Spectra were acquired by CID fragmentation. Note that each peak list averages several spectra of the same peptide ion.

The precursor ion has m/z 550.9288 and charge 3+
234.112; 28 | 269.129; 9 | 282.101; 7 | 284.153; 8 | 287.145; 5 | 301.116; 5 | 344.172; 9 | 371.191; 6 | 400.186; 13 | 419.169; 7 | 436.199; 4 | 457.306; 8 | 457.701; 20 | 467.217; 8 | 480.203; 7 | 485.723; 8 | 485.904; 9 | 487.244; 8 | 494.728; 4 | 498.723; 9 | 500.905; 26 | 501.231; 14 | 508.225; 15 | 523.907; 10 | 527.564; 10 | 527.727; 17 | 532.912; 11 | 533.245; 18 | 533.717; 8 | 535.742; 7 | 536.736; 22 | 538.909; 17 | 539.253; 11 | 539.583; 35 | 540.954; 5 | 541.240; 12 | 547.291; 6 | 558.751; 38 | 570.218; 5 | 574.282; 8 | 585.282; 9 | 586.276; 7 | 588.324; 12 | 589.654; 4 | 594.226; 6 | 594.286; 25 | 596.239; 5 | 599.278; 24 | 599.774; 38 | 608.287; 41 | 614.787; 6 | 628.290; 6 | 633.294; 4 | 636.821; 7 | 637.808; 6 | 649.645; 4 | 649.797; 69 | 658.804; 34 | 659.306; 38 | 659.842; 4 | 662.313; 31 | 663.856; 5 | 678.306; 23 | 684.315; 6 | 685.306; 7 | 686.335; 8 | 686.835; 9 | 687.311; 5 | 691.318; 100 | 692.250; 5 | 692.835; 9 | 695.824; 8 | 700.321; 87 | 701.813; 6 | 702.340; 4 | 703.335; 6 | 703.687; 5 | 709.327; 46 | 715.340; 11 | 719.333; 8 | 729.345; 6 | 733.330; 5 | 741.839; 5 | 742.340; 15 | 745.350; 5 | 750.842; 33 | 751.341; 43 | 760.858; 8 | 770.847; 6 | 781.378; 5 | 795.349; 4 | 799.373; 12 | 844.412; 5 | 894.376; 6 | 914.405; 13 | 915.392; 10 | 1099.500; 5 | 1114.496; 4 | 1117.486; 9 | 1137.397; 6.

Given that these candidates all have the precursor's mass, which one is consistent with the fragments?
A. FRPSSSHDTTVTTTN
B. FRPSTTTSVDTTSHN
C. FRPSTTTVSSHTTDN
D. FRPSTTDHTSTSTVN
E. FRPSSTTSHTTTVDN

A, peptide FRPSSSHDTTVTTTN.

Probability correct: 99%
What each peak is:
m/z 234.112: y2
m/z 436.199: y4
m/z 662.313: b6
m/z 799.373: b7
m/z 400.186: b7^2+
m/z 914.405: b8
m/z 457.701: b8^2+
m/z 508.225: b9^2+
m/z 558.751: b10^2+
m/z 608.287: b11^2+
m/z 658.804: b12^2+
m/z 709.327: b13^2+
m/z 419.169: y4-17
m/z 719.333: y7-18
m/z 287.145: b2-17
m/z 781.378: b7-18
m/z 599.278: b11-18^2+
m/z 599.774: b11-17^2+
m/z 649.797: b12-18^2+
m/z 700.321: b13-18^2+
m/z 750.842: b14-18^2+
m/z 751.341: b14-17^2+
m/z 659.306: b12^2+ isotope